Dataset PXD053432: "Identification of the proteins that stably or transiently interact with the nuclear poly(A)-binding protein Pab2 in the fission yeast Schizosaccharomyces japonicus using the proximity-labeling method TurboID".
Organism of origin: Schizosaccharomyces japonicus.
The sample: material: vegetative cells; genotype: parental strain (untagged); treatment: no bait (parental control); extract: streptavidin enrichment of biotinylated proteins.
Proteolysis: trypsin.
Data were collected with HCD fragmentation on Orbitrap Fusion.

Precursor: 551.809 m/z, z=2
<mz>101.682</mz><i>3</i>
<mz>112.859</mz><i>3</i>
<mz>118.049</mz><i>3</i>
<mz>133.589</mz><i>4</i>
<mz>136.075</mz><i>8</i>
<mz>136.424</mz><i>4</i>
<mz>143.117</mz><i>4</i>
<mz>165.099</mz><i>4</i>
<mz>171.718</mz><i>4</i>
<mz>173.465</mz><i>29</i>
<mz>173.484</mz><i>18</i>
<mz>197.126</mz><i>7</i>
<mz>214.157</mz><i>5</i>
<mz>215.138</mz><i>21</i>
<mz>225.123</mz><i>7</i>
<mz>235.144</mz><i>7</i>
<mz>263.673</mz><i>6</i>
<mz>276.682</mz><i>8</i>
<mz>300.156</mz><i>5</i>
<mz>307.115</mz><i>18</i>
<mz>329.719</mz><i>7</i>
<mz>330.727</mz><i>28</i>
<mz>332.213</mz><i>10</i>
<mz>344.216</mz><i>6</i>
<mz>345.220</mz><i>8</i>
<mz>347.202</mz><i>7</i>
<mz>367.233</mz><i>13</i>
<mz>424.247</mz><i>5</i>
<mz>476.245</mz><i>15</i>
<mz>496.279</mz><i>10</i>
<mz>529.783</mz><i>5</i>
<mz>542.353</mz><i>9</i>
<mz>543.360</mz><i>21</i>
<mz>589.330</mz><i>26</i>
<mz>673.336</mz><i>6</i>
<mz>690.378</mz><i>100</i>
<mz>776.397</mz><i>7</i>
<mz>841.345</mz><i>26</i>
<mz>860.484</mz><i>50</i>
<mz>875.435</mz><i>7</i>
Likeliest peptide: ELGITLEATR
Confidence: firm
Mods: none | Chemical formula: C47H83N13O17 | Monoisotopic mass: 1101.6030 Da | Matched intensity: 45% | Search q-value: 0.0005 | Species: Schizosaccharomyces japonicus | Order taken from the database: E1-L2, A8-R10
Identified fragments:
<mz>101.682</mz><i>3</i> [?]
<mz>112.859</mz><i>3</i> [?]
<mz>118.049</mz><i>3</i> [?]
<mz>133.589</mz><i>4</i> [?]
<mz>136.075</mz><i>8</i> [?]
<mz>136.424</mz><i>4</i> [?]
<mz>143.117</mz><i>4</i> [?]
<mz>165.099</mz><i>4</i> [?]
<mz>171.718</mz><i>4</i> [?]
<mz>173.465</mz><i>29</i> [?]
<mz>173.484</mz><i>18</i> [?]
<mz>197.126</mz><i>7</i> [?]
<mz>214.157</mz><i>5</i> [?]
<mz>215.138</mz><i>21</i> [a2]
<mz>225.123</mz><i>7</i> [b2-18]
<mz>235.144</mz><i>7</i> [?]
<mz>263.673</mz><i>6</i> [?]
<mz>276.682</mz><i>8</i> [?]
<mz>300.156</mz><i>5</i> [b3]
<mz>307.115</mz><i>18</i> [?]
<mz>329.719</mz><i>7</i> [?]
<mz>330.727</mz><i>28</i> [?]
<mz>332.213</mz><i>10</i> [?]
<mz>344.216</mz><i>6</i> [?]
<mz>345.220</mz><i>8</i> [?]
<mz>347.202</mz><i>7</i> [y3]
<mz>367.233</mz><i>13</i> [?]
<mz>424.247</mz><i>5</i> [?]
<mz>476.245</mz><i>15</i> [y4]
<mz>496.279</mz><i>10</i> [b5-18]
<mz>529.783</mz><i>5</i> [?]
<mz>542.353</mz><i>9</i> [?]
<mz>543.360</mz><i>21</i> [?]
<mz>589.330</mz><i>26</i> [y5]
<mz>673.336</mz><i>6</i> [?]
<mz>690.378</mz><i>100</i> [y6]
<mz>776.397</mz><i>7</i> [?]
<mz>841.345</mz><i>26</i> [?]
<mz>860.484</mz><i>50</i> [y8]
<mz>875.435</mz><i>7</i> [?]